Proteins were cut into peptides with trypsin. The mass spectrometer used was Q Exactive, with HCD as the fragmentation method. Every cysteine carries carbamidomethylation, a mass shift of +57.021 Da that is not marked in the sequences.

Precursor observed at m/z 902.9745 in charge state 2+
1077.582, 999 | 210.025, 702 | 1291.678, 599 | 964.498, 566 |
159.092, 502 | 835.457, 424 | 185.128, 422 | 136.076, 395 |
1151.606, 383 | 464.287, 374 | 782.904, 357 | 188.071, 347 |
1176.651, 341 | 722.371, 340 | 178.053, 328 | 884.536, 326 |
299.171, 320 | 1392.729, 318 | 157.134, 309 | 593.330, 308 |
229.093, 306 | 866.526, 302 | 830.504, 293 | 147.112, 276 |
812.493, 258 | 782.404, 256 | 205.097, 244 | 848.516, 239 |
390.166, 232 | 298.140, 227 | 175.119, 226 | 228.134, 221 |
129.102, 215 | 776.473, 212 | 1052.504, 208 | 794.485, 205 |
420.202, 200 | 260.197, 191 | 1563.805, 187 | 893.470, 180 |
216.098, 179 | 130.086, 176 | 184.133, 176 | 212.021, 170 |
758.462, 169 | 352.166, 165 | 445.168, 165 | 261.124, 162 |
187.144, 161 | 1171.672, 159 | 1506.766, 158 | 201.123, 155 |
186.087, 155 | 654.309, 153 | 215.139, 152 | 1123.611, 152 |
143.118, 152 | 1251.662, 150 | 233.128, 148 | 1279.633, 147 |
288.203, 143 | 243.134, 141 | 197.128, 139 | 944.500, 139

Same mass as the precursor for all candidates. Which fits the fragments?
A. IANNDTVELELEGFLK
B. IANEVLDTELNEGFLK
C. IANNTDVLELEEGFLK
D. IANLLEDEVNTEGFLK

Option C. b and y ions matched: 11 for A, 7 for B, 14 for C and 7 for D.

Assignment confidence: 99%
Assigned peaks:
1077.582,y9
1291.678,y11
964.498,y8
835.457,y7
185.128,b2
464.287,y4
1176.651,y10
722.371,y6
299.171,b3
1392.729,y12
157.134,a2
593.330,y5
147.112,y1
129.102,y1-18
260.197,y2
130.086,y1-17
445.168,NNTD internal
1506.766,y13